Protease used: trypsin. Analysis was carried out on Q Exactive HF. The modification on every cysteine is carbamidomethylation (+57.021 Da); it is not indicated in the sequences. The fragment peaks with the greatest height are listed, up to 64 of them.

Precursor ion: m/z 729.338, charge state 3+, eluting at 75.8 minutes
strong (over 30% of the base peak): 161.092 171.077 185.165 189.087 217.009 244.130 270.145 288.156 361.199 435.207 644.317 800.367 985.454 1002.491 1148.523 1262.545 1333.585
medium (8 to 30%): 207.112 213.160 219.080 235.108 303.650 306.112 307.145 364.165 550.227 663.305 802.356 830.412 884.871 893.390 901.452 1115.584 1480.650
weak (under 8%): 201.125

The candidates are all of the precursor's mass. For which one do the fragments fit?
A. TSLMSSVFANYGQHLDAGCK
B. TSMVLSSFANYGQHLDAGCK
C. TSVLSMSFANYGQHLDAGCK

TSVLSMSFANYGQHLDAGCK, labeled C. Matched b and y ions per candidate: 12 for A, 12 for B and 14 for C.

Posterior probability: 99%
Explained peaks: y2 (307.15); y3 (364.17); y4 (435.21); y5 (550.23); y6 (663.31); y7 (800.37); y9 (985.45); y10 (1148.52); y11 (1262.55); y12 (1333.59); y13 (1480.65); y16(2+) (893.39); b2 (189.09); b3 (288.16); y16-NH3(2+) (884.87); b2-H2O (171.08); b3-H2O (270.15); a2 (161.09); internal-VL-CO (185.17); internal-LS (201.13); internal-SF-CO (207.11); internal-VL (213.16); internal-SM (219.08); internal-SF (235.11); internal-SMS (306.11)